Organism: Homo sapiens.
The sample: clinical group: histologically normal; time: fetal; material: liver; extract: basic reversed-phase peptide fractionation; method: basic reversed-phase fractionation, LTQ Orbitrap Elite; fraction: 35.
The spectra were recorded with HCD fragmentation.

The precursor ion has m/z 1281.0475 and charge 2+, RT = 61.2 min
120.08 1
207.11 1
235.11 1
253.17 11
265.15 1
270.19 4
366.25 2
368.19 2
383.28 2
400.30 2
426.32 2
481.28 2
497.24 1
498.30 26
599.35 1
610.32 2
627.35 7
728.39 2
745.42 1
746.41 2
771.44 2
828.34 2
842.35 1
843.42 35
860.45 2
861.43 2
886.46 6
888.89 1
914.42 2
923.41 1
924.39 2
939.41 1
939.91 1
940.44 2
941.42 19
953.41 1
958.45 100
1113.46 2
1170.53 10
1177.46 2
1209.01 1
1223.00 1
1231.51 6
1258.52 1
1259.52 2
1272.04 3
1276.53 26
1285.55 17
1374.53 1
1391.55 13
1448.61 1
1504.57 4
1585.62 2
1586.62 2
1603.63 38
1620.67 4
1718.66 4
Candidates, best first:
1. IRLDETDDPDDYGDRESGC[Carbamidomethyl]SFV (99%)
Molecular formula: C105H157N29O44S
Precursor error: +5.6 ppm
Intensity explained: 89%
Bonds covered: 14 of 21
Species: Homo sapiens
Order not shown by the fragments: I1-R2, P9-D10, G13-D14, S17-S20, F21-V22
Fragment assignments:
120.08 1 imm(F)
207.11 1 SF-CO internal
235.11 1 SF internal
253.17 11 b2-NH3
265.15 1 y2
270.19 4 b2
366.25 2 b3-NH3
368.19 2 none
383.28 2 b3
400.30 2 none
426.32 2 none
481.28 2 b4-NH3
497.24 1 none
498.30 26 b4
599.35 1 a5
610.32 2 b5-NH3
627.35 7 b5
728.39 2 b6
745.42 1 none
746.41 2 none
771.44 2 none
828.34 2 none
842.35 1 none
843.42 35 b7
860.45 2 none
861.43 2 none
886.46 6 none
888.89 1 b15++
914.42 2 none
923.41 1 y8-H2O
924.39 2 y8-NH3
939.41 1 none
939.91 1 none
940.44 2 b8-H2O
941.42 19 y8
953.41 1 b16++
958.45 100 b8
1113.46 2 y10
1170.53 10 b10
1177.46 2 none
1209.01 1 none
1223.00 1 none
1231.51 6 none
1258.52 1 y11-H2O
1259.52 2 none
1272.04 3 precursor-H2O++
1276.53 26 y11
1285.55 17 b11
1374.53 1 y12-NH3
1391.55 13 y12
1448.61 1 b12
1504.57 4 none
1585.62 2 y14-H2O
1586.62 2 y14-NH3
1603.63 38 y14
1620.67 4 b14
1718.66 4 y15